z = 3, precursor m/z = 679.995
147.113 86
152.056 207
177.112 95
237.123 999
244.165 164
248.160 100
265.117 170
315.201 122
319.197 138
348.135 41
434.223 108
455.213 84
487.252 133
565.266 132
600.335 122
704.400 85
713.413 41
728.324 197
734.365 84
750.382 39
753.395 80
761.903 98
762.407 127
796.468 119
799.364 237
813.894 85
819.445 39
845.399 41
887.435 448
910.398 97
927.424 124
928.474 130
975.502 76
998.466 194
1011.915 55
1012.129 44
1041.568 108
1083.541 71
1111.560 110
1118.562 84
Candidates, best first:
1. TYFERFPGIQAYMDATK [confident, 99%]
Chemical formula: C94H136N22O27S
Calculated mass: 2036.9666 Da
Matched intensity: 60%
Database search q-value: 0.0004
Source protein: DNA polymerase I (polA, A0A0H3CCK5)
Location: 821-837
Taxon: Caulobacter vibrioides
Observed mass: 2036.963 Da
Order not shown by the fragments: T1-Y2, E4-G8
Labelled peaks:
147.113 86 y1
152.056 207 ?
177.112 95 ?
237.123 999 a2
244.165 164 ?
248.160 100 y2
265.117 170 b2
315.201 122 ?
319.197 138 y3
348.135 41 ?
434.223 108 y4
455.213 84 y8-H2O++
487.252 133 ?
565.266 132 y5
600.335 122 ?
704.400 85 ?
713.413 41 ?
728.324 197 y6
734.365 84 ?
750.382 39 ?
753.395 80 ?
761.903 98 ?
762.407 127 ?
796.468 119 ?
799.364 237 y7
813.894 85 y14++
819.445 39 ?
845.399 41 ?
887.435 448 y15++
910.398 97 y8-NH3
927.424 124 y8
928.474 130 ?
975.502 76 ?
998.466 194 b8
1011.915 55 ?
1012.129 44 ?
1041.568 108 ?
1083.541 71 ?
1111.560 110 b9
1118.562 84 ?

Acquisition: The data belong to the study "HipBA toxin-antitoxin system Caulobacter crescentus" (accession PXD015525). Sample: Caulobacter vibrioides NA1000. Recorded for this sample: strain: NA1000; material: cells; genotype: wild type; time: exponential phase; medium: PYE; extract: SCX fraction, IMAC phosphopeptide enrichment. The protease here was trypsin. Peptides were fragmented with HCD and the spectra were recorded on Q Exactive.